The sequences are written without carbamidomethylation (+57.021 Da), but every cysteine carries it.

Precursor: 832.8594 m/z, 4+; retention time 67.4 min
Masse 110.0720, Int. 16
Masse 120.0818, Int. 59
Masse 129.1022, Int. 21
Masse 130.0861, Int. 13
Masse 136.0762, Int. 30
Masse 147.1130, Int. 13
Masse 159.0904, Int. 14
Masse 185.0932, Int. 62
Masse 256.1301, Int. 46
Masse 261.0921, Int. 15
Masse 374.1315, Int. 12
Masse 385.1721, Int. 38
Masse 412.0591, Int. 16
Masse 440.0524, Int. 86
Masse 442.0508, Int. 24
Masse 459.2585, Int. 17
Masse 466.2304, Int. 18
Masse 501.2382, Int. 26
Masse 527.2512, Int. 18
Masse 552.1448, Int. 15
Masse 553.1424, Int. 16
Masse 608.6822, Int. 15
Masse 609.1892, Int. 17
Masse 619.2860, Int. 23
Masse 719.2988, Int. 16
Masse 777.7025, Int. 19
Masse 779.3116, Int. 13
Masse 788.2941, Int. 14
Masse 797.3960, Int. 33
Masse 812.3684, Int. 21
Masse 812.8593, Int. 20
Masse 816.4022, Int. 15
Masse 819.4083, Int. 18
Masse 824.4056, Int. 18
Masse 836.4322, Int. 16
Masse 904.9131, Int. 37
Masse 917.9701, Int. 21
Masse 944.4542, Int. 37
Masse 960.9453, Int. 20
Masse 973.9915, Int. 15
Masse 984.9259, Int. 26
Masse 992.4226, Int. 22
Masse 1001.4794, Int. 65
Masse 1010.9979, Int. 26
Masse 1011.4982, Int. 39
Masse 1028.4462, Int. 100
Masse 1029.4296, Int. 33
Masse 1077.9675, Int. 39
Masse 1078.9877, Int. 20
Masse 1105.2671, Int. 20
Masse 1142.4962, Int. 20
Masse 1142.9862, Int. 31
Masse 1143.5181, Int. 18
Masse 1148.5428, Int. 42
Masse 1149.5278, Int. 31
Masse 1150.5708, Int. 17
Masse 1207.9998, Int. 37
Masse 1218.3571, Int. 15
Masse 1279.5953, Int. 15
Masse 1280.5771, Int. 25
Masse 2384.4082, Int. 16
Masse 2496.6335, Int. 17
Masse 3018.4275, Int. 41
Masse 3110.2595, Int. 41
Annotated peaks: {"y1": 147.1130, "y4": 466.2304, "y9": 992.4226, "y15++": 812.3684, "y17++": 904.9131, "y18++": 984.9259, "y19++": 1028.4462, "y20++": 1077.9675, "y21++": 1142.4962, "y22++": 1207.9998, "b2": 185.0932, "b3": 256.1301, "b4": 385.1721, "b6": 527.2512, "y1-H2O": 129.1022, "y1-NH3": 130.0861}
Putative peptide: [Acetyl]-AAAEAANCIMEVSCGQAESSEKPNAEDMTSK (90%)
Monoisotopic mass: 3327.4000 Da | Intensity explained: 31% | Backbone bonds with an ion: 14 of 30 | Observed mass: 3327.408 Da | Order not fixed by the main ion series: A1-A2, N7-I9, G15-Q16, A17-K22, P23-D27, M28-S30

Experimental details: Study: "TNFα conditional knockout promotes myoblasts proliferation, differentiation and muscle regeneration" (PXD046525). Source organism: Mus musculus. The sample: material: primary myoblasts; genotype: floxed control (Tnf flox); time: 2 days differentiation; extract: cytoplasmic protein fraction. enzyme=trypsin. Note that the data were acquired on Orbitrap Exploris 480 with HCD fragmentation.